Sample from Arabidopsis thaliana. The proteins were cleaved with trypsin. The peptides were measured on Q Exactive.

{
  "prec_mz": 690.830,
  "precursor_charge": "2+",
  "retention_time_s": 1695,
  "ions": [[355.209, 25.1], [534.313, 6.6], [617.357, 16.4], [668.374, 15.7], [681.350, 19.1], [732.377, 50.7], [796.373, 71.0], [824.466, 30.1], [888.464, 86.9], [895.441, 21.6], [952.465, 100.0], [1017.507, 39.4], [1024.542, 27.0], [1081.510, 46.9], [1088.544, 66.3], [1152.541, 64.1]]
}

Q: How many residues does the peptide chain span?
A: 12 amino acid residues.

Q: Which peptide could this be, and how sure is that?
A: EVAEGVDM[Oxidation]M[Oxidation]IVR (near certain, 99%)

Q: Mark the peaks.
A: 534.313 -> y4, 681.350 -> y5, 732.377 -> y6-CH4SO, 796.373 -> y6, 888.464 -> y8-CH4SO, 895.441 -> y7, 952.465 -> y8, 1017.507 -> y9-CH4SO, 1081.510 -> y9, 1088.544 -> y10-CH4SO, 1152.541 -> y10

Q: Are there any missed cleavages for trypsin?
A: The peptide contains none.

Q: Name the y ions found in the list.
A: y4, y5, y6, y7, y8, y9 and y10.

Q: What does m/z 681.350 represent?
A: m/z 681.350 is due to y5, that is, the last 5 residues (MMIVR), charge 1+.

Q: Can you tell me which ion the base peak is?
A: The peak at m/z 952.465 is assigned to y8, which represents the last 8 residues (GVDMMIVR), charge 1+.